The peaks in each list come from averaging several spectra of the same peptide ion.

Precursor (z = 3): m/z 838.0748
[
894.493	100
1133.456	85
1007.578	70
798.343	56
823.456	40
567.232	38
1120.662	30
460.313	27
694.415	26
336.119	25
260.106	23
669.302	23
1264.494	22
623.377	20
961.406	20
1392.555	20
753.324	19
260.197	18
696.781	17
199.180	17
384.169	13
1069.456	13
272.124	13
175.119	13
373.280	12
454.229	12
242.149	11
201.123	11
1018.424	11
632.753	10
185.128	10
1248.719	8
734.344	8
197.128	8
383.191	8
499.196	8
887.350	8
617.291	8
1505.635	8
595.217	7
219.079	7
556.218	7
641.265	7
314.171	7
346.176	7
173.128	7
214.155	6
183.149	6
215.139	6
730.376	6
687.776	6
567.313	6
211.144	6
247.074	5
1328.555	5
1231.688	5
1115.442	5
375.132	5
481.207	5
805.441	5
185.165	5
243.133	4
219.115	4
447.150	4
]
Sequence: M[+15.9949]VHN[+0.9840]GIEYGDMQLIAEAYSLLK (confidence 0.99)
PTMs: oxidation on M1 and deamidation on N4 | Calculated mass: 2511.2025 Da | Matched intensity: 88% | Cleavages seen: 18 of 21 | Residues the ladder does not order: M1-H3, L21-K22
Ion assignments: internal-SL-CO (173.128); internal-IA (185.128); internal-SL (201.123); internal-QL-CO (214.155); internal-IE-CO (215.139); internal-DM-CO (219.079); a2 (219.115); internal-QL (242.149); internal-IE (243.133); internal-DM (247.074); internal-MQ (260.106); y2 (260.197); internal-AEA (272.124); internal-IAE (314.171); internal-YGD (336.119); y3 (373.280); internal-DMQ (375.132); b3 (384.169); y4 (460.313); b8(2+) (481.207); b4 (499.196); b5 (556.218); b10(2+) (567.232); y5 (623.377); b11(2+) (632.753); b6 (669.302); b12-H2O(2+) (687.776); y6 (694.415); b12(2+) (696.781); b7-CH4SO (734.344); b13(2+) (753.324); b7 (798.343); y7-H2O (805.441); y7 (823.456); y8 (894.493); b8 (961.406); y9 (1007.578); b9 (1018.424); b10-CH4SO (1069.456); b10-H2O (1115.442); y10 (1120.662); b10 (1133.456); y11-NH3 (1231.688); y11 (1248.719); b11 (1264.494); b12-CH4SO (1328.555); b12 (1392.555); b13 (1505.635)

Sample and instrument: This sample is of Escherichia coli origin. Fragmentation was done with HCD.